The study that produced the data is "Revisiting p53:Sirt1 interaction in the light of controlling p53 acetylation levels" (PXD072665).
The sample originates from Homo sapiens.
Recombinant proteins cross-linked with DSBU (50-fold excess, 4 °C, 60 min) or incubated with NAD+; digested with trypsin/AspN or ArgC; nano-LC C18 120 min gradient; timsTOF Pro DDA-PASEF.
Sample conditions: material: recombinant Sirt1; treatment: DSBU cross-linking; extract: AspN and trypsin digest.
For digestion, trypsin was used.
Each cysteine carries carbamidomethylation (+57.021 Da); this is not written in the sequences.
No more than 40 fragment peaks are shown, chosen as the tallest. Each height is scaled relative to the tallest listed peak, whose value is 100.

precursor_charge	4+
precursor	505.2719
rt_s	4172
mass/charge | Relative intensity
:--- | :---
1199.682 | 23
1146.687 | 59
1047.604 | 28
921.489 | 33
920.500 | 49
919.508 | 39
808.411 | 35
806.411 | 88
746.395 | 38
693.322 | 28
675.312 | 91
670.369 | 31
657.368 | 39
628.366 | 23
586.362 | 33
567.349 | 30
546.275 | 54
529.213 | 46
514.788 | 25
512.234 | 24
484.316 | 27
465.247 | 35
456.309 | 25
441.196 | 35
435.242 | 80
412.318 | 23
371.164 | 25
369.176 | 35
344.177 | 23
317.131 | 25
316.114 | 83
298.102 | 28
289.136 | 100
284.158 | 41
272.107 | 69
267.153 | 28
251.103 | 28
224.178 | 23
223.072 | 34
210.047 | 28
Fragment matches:
316.114,internal-EDA
435.242,y3
484.316,internal-KLLQ(deam)
546.275,y4-H2O
675.312,y5-H2O
693.322,y5
806.411,y6
919.508,y7
1047.604,y8
1146.687,y9
1199.682,y10-H2O
Peptide candidates:
1. DINTIEDAVKLLQ(deam)ECKK (90%)
Formula: C86H148N22O31S; Monoisotopic mass: 2017.0402 Da; Precursor error: +9.1 ppm; Bond coverage: 6 of 16; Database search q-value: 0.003; Protein: NAD-dependent protein deacetylase sirtuin-1 (SIRT1, Q96EB6); Protein positions: 239-255; Organism: Homo sapiens; Precursor neutral mass: 2017.058 Da